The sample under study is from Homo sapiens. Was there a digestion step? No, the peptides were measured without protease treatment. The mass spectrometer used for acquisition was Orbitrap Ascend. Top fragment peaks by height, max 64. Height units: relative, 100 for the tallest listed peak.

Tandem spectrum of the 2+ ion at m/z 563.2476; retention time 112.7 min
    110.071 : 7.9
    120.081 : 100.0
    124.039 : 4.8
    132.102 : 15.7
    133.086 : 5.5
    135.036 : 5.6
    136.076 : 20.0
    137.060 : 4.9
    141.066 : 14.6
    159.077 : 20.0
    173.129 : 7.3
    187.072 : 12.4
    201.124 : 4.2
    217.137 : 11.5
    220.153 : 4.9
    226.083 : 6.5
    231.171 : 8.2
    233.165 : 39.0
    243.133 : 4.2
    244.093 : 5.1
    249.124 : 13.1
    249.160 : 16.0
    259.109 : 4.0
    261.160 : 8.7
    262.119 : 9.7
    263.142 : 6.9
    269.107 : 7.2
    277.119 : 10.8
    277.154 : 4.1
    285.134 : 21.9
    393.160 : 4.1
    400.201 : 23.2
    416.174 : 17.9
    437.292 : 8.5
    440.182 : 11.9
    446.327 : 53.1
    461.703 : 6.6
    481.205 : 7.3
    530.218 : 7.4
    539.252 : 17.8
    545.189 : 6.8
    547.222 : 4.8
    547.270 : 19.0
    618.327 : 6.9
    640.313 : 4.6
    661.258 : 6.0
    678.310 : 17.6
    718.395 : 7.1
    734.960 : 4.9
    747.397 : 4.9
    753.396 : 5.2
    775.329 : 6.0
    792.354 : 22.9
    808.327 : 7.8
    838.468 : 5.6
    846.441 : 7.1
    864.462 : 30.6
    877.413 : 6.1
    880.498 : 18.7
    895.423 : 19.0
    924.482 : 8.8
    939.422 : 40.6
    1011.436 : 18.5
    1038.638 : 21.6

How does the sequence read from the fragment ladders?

The precursor ion at m/z 563.2476 carries charge 2+, so its neutral mass is 1124.481 Da.

The y-ion series, read from the C-terminus, with a start of 19.018 (water plus a proton):
y1 132.102: +113.084 = L/I
y2 263.142: +131.040 = M
y3 400.201: +137.059 = H
y4 547.270: +147.069 = F
y5 678.310: +131.040 = M
y6 792.354: +114.044 = N
y7 939.422: +147.068 = F
From the last y ion to the whole peptide (MH+): 186.07 = a gap that fits W, or A + D, or E + G (order open)

Together the steps give (186.07 Da)FNMFHML, with each open stretch written as its mass. L = Leu or Ile.

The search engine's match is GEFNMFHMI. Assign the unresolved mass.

GE accounts for the 186.07 gap (calc. 186.064).
Calculated mass 1124.478 Da; observed 1124.481 Da.

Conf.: secure
Peak assignments:
y1: 132.102
y2: 263.142
y3: 400.201
y4: 547.270
y5: 678.310
y6: 792.354
y7: 939.422
b2: 187.072
y6-NH3: 775.329
y7-NH3²⁺: 461.703
a2: 159.077
internal FNM: 393.160
internal MFH: 416.174
internal NMFH: 530.218
imm(H): 110.071
imm(F): 120.081